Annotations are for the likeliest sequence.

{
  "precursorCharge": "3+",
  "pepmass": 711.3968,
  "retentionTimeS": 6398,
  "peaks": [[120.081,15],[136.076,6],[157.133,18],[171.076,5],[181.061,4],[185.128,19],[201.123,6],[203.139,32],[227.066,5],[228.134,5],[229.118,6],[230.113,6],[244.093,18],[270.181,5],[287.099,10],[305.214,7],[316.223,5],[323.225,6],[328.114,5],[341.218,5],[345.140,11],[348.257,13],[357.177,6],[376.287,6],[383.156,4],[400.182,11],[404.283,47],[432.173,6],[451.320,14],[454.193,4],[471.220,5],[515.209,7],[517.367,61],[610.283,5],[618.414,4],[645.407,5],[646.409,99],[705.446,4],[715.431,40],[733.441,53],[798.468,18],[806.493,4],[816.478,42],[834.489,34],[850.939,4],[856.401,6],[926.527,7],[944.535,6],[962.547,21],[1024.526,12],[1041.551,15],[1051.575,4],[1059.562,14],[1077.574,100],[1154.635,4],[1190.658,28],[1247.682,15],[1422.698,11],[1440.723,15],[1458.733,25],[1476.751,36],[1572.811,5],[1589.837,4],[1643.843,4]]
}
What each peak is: 185.128 y2-H2O+, 201.123 internal-DL-CO, 203.139 y2+, 228.134 internal-AGV, 229.118 internal-DL, 230.113 internal-TQ, 244.093 internal-QD, 270.181 internal-GVL, 287.099 internal-GND, 305.214 whole tag, 316.223 y3+, 341.218 internal-LAGV, 345.140 internal-TQD, 357.177 internal-QDL, 376.287 a1+, 400.182 internal-DLGN, 404.283 b1+, 432.173 internal-STQD, 517.367 b2+, 618.414 a3+, 646.409 b3+, 705.446 a4+, 715.431 b4-H2O+, 733.441 b4+, 806.493 a5+, 816.478 b5-H2O+, 834.489 b5+, 944.535 b6-H2O+, 962.547 b6+, 1059.562 b7-H2O+, 1077.574 b7+, 1190.658 b8+, 1247.682 b9+, 1458.733 b11-H2O+, 1476.751 b11+, 1572.811 b12-NH3+, 1589.837 b12+, 1643.843 b13-NH3+
Sequences that fit:
  [TMTpro]-VIESTQDLGNDLAGVLAL, 99%
PTMs: a TMTpro tag on the N-terminus | Elemental formula: C87[13C]7H159N21[15N]2O32 | Calculated mass: 2131.1697 Da | Precursor mass error: -0.5 ppm | Explained intensity: 79% | Backbone bonds with an ion: 13 of 17 | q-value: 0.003 | Protein: Spectrin beta chain, non-erythrocytic 2 (Sptbn2, Q9QWN8) | Protein positions: 980-997 | Protein's organism: Rattus norvegicus

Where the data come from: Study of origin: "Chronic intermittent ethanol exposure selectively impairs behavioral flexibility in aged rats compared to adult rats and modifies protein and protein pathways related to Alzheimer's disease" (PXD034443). The material is from Rattus norvegicus. Experimental condition: material: hippocampus; time: aged (70 weeks old at start); tmt mix: ethanol gavage and water gavage rats; fraction: 23. The proteins were cleaved with trypsin. Source instrument: Q Exactive HF.